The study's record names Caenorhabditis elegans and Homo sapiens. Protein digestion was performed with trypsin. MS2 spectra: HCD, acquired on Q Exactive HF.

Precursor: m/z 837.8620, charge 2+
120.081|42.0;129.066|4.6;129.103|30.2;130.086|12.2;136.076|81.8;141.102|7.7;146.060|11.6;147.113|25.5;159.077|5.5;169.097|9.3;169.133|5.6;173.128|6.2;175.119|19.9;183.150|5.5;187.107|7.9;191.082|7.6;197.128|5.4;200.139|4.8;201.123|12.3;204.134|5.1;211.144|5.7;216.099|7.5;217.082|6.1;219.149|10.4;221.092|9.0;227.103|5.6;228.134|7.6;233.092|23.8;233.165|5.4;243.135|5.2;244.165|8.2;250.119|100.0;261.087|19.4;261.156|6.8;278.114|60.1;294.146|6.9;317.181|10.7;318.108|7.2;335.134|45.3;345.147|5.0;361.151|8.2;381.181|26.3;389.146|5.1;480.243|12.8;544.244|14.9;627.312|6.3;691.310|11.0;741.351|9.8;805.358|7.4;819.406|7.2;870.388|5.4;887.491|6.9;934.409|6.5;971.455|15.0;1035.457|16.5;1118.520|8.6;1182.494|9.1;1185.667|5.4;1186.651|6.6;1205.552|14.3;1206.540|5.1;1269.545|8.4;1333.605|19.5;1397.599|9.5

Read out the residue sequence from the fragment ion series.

A precursor at m/z 837.8620 with charge 2+ means a neutral mass of 1673.709 Da.

y ladder as read from the C-terminus, with water plus a proton (19.018) as the base:
y1 147.113: +128.095 = K
y2 294.146: +147.033 = M(+15.99)
y3 381.181: +87.035 = S
y4 544.244: +163.063 = Y
y5 691.310: +147.066 = F
y6 805.358: +114.048 = N
y7 934.409: +129.051 = E
y8 1035.457: +101.048 = T
y10 1269.545: +234.088 = possibly A + Y, or F + S
y 1397.599: +128.054 = possibly Q, or A + G
From: last y ion; to: whole peptide (MH+); difference: 277.12 = possibly N + Y

In the b series, reading runs from the N-terminus and begins at a proton (1.007):
b2 278.114: +277.107 = possibly N + Y
b3 335.134: +57.020 = G

b 335.134 plus y 1269.545 differs from the neutral mass plus two protons by 71.04 = A

These steps get as far as {277.107}GA{234.088}TENFYSM(ox)K, leaving the gaps open.

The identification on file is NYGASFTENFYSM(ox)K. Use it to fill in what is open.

NY accounts for the 277.107 gap (calc. 277.106).
SF accounts for the 234.088 gap (calc. 234.100).
Total: 1673.703 Da calculated, 1673.709 Da from the precursor.

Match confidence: 0.99
Assignments: {"a2": 250.119, "Y immonium": 136.076, "b2": 278.114, "b3": 335.134, "F immonium": 120.081, "y1-H2O": 129.103, "y3": 381.181, "y1": 147.113, "y12-CH4SO": 1333.605, "b2-NH3": 261.087, "y8": 1035.457, "y4": 544.244, "y10-CH4SO": 1205.552, "y4-CH4SO": 480.243, "y1-NH3": 130.086, "y5": 691.310, "y3-CH4SO": 317.181, "y12": 1397.599, "y9": 1182.494, "int. YG": 221.092, "y9-CH4SO": 1118.520, "y10": 1269.545, "int. GAS": 216.099, "y6": 805.358, "b3-NH3": 318.108, "y2": 294.146, "y7": 934.409, "y5-CH4SO": 627.312, "int. AS": 159.077, "b4-NH3": 389.146, "int. GA": 129.066}